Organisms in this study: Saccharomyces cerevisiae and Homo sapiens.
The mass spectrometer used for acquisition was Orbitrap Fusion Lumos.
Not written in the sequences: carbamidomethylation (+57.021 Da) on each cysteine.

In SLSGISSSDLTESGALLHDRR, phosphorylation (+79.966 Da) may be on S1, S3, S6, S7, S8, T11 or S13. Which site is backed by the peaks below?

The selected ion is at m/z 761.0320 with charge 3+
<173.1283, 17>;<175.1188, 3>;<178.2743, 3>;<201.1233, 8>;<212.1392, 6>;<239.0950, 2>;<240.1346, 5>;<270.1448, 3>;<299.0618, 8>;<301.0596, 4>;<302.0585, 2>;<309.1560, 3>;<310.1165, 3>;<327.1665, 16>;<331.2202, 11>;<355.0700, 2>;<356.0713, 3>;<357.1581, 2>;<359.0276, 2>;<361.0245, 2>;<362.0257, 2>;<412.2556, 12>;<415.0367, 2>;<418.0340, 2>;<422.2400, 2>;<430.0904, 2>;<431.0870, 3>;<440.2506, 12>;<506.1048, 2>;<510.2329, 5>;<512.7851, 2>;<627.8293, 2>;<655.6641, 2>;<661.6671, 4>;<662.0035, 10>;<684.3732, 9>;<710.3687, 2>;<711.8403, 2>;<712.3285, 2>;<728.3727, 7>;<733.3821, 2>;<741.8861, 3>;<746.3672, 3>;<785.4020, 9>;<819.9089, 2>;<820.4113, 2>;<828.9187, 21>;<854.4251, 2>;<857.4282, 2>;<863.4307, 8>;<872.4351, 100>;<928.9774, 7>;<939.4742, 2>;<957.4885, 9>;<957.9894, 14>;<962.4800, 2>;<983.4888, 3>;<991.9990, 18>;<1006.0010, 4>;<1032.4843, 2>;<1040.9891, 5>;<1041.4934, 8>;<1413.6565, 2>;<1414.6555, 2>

site: S3 | peptide: SLS(+79.97)GISSSDLTESGALLHDRR. b2 at 201.1233 and y19++ at 1040.9891 can be explained by S3 but not by S1. On the basis of y16++ at 872.4351, y17++ at 928.9774 and y18++ at 957.4885, the site that fits is S3, not S6. Judged by y15++ at 828.9187, y16++ at 872.4351 and y18++ at 957.4885, the fit is to S3 and not to S7.

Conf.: very high, 99%
Ions assigned: 173.1283 a2 | 175.1188 y1 | 201.1233 b2 | 270.1448 b3-H3PO4 | 327.1665 b4-H3PO4 | 331.2202 y2 | 440.2506 b5-H3PO4 | 512.7851 y9++ | 627.8293 y11++ | 684.3732 y12++ | 728.3727 prec-H3PO4+++ | 741.8861 y13++ | 785.4020 y14++ | 819.9089 y15-H2O++ | 820.4113 y15-NH3++ | 828.9187 y15++ | 863.4307 y16-H2O++ | 872.4351 y16++ | 928.9774 y17++ | 957.4885 y18++ | 957.9894 y18++ isotope | 991.9990 y19-H3PO4++ | 1040.9891 y19++ | 1041.4934 y19++ isotope